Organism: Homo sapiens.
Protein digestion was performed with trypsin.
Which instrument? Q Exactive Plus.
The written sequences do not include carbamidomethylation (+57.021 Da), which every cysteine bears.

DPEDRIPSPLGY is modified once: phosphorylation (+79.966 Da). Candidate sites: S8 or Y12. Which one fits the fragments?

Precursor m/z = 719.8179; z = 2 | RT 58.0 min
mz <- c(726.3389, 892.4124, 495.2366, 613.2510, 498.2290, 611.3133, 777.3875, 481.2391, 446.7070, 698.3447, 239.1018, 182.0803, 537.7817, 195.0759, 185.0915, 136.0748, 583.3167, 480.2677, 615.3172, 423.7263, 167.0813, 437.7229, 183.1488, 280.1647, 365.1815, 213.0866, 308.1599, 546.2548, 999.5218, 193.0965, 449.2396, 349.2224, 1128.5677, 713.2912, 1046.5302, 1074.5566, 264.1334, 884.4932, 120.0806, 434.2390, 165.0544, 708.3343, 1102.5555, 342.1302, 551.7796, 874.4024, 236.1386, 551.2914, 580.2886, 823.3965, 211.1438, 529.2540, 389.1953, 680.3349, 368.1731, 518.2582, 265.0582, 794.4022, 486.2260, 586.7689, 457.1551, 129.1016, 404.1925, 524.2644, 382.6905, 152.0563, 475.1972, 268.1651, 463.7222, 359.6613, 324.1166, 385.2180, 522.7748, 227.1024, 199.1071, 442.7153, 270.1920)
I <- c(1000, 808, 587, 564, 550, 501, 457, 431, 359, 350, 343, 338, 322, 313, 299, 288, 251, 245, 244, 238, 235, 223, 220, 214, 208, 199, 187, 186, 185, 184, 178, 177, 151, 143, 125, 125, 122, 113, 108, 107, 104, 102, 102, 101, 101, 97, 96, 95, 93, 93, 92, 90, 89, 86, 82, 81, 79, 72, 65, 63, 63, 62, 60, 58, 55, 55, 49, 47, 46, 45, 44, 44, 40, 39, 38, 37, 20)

S8 accounts for y1 at 182.0803, y2 at 239.1018 and y4 at 449.2396, which Y12 cannot do. The modification is placed on S8, which gives DPEDRIPS(ph)PLGY.

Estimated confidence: 0.99
Annotation: immonium Y at 136.07 | y1 at 182.08 | internal IP-CO at 183.15 | a2 at 185.09 | b2-H2O at 195.08 | internal PE-CO at 199.11 | internal IP at 211.14 | b2 at 213.09 | internal PE at 227.10 | y2 at 239.10 | internal PS(ph) at 265.06 | internal PLG at 268.17 | internal RI at 270.19 | b3-H2O at 324.12 | b3 at 342.13 | internal DRI at 385.22 | b8-H3PO4 2+ at 446.71 | y4 at 449.24 | b4 at 457.16 | internal IPS(ph)P at 475.20 | b9-H3PO4 2+ at 495.24 | internal PEDR at 498.23 | y5-H3PO4 at 518.26 | b10-H3PO4 2+ at 551.78 | b11-H3PO4 2+ at 580.29 | internal PEDRI at 611.31 | b5 at 613.25 | y6-H3PO4 at 615.32 | a6 at 698.34 | b6-H2O at 708.33 | y6 at 713.29 | b6 at 726.34 | b7 at 823.40 | y8-H3PO4 at 884.49 | b8-H3PO4 at 892.41 | y9-H3PO4 at 999.52 | b10-H3PO4 at 1102.56 | y10-H3PO4 at 1128.57